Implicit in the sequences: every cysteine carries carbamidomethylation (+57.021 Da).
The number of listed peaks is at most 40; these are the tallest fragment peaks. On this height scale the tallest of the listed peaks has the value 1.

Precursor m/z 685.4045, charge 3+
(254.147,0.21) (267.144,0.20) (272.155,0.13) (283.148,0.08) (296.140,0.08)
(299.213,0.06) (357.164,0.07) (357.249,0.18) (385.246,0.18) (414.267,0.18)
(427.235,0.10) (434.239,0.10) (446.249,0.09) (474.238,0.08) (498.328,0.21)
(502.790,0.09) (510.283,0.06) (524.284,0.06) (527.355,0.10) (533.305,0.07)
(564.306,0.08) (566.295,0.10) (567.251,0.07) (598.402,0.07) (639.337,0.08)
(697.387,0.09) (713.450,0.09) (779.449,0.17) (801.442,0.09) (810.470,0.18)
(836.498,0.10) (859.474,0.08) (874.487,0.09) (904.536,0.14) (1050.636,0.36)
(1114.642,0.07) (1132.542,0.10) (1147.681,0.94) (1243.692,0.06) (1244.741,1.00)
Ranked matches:
1. LSALLPSQPPPAAVNALGLPK: 99%
PTMs: none
Formula: C95H160N24O26
Explained intensity: 64%
Cleavages seen: 11 of 20
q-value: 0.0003
Source protein: Palladin (PALLD, Q8WX93)
Residues: 854-874
Organism: Homo sapiens
Measured neutral mass: 2053.192 Da
Specificity: one end was not made by the enzyme
Stretches of unproven order: L1-A3, P6-Q8, P11-A13, V14-N15, L19-K21
Assigned peaks: 357.249 y3, 414.267 y4, 527.355 y5, 598.402 y6, 1050.636 y11, 1147.681 y12, 1244.741 y13, 272.155 b3, 385.246 b4, 498.328 b5, 810.470 b8, 1243.692 b13, 254.147 b3-H2O, 434.239 internal PPPAA, 524.284 internal PAAVNA, 533.305 internal PPPAAV

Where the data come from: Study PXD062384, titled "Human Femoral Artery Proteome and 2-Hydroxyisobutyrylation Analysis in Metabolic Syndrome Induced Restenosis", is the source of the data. The specimen is from Homo sapiens. The peptides result from digestion with trypsin. Which instrument? timsTOF Pro. Charge deconvolution was applied to those fragments whose charge was readable.